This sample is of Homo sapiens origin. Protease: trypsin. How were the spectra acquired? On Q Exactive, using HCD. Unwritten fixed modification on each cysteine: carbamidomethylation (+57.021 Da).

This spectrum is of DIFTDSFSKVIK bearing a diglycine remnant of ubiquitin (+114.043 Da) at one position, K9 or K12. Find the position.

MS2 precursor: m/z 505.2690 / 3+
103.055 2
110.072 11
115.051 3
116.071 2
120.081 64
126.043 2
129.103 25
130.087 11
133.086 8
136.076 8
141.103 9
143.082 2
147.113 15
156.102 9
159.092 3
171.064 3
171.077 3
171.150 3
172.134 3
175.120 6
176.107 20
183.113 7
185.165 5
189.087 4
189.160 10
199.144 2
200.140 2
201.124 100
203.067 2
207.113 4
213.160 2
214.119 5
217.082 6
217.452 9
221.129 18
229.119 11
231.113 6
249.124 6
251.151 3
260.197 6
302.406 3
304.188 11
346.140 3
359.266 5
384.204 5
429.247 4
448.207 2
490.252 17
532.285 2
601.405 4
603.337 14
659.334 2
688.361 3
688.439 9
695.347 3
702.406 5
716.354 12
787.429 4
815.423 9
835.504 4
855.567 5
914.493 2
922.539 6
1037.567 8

The site turns out to be K9: DIFTDSFSK[GG]VIK. y1 at 147.113, y2 at 260.197 and y3 at 359.266 can be matched with the modification on K9, but not with it on K12.

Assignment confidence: firm, 99%
Peak labels:
120.081 Imm-F
129.103 y1-H2O
130.087 y1-NH3
147.113 y1
185.165 VI-CO internal
189.087 TD-CO internal
201.124 a2
203.067 DS internal
213.160 VI internal
217.082 TD internal
221.129 FT-CO internal
229.119 b2
231.113 FT-H2O internal
249.124 FT internal
260.197 y2
359.266 y3
429.247 SK[GG]V internal
601.405 y4
688.439 y5
835.504 y6
922.539 y7
1037.567 y8